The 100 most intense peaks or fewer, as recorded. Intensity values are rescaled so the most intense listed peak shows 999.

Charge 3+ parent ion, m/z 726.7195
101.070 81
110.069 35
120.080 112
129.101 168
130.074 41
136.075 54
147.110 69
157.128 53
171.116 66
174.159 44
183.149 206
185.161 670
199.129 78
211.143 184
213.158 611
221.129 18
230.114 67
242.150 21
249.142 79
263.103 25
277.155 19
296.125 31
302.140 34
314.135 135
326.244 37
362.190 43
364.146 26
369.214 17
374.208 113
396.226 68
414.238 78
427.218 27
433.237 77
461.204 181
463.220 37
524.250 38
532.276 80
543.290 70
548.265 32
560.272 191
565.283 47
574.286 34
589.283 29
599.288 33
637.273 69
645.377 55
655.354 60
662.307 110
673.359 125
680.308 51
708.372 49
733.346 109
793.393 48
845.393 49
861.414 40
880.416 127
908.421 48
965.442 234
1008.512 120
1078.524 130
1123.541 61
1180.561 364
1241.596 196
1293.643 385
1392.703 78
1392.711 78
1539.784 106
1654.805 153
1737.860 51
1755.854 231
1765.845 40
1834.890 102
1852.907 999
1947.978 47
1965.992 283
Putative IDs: {"IVLPTDFVIGDKFANDANTK": "very strong, 99%"}
PTMs: none; Molecular formula: C99H156N24O31; Calculated monoisotopic mass: 2177.1368 Da; Bond coverage: 16 of 19; Neutral mass: 2177.137 Da
Matched peaks:
- imm. F, 120.080
- y1-H2O, 129.101
- y1, 147.110
- int. LP-CO, 183.149
- int. LP, 211.143
- b2, 213.158
- int. DF, 263.103
- int. PTD-H2O, 296.125
- int. PTD, 314.135
- b3, 326.244
- int. IGDK, 414.238
- int. LPTD, 427.218
- y4, 433.237
- int. PTDF, 461.204
- int. TDFV, 463.220
- y5, 548.265
- int. PTDFV, 560.272
- y6, 662.307
- int. PTDFVI, 673.359
- y7, 733.346
- y8, 880.416
- y9, 1008.512
- y10, 1123.541
- y11, 1180.561
- y12, 1293.643
- y13, 1392.711
- y14, 1539.784
- y15, 1654.805
- y16-H2O, 1737.860
- y16, 1755.854
- y17-H2O, 1834.890
- y17, 1852.907
- y18-H2O, 1947.978
- y18, 1965.992

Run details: Enzyme used for proteolysis: trypsin.